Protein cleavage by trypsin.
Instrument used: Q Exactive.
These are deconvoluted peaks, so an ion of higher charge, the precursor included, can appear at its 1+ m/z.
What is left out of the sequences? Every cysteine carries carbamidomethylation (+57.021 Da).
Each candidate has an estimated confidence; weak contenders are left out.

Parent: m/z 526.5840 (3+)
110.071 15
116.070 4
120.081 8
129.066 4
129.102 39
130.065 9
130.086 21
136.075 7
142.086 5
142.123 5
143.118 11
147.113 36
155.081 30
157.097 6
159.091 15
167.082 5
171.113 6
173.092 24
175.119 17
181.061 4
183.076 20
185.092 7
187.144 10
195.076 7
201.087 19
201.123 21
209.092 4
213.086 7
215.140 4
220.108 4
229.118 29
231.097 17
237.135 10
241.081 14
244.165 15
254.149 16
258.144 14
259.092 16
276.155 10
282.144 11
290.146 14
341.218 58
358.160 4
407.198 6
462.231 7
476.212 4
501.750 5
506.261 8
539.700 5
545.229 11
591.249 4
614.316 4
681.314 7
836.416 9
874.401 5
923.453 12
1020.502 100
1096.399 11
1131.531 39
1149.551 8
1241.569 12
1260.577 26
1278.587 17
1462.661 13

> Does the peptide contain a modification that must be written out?
No, nothing to report.

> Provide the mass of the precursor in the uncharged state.
By the relation M = (m/z − 1.00728) × 3, M is 1576.730 Da.

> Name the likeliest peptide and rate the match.
EAVEEPSSKDVMEK, confident

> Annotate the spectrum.
147.113,y1
276.155,y2
407.198,y3
506.261,y4
836.416,y7
923.453,y8
462.231,y8²⁺
1020.502,y9
1149.551,y10
1278.587,y11
201.087,b2
129.102,y1-H2O
130.086,y1-NH3
258.144,y2-H2O
501.750,y9-H2O²⁺
1131.531,y10-H2O
1260.577,y11-H2O
183.076,b2-H2O
282.144,b3-H2O
173.092,a2
143.118,internal AV-CO
157.097,internal PS-CO
167.082,internal PS-H2O
171.113,internal AV
185.092,internal PS
201.123,internal VE-CO
229.118,internal VE
231.097,internal EE-CO
241.081,internal EE-H2O
259.092,internal EE
358.160,internal VEE
614.316,internal PSSKDV

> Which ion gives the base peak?
Peak m/z 1020.502 -> y9: the last 9 residues (PSSKDVMEK), charge 1+.

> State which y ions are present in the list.
y1, y2, y3, y4, y7, y8, y9, y10 and y11.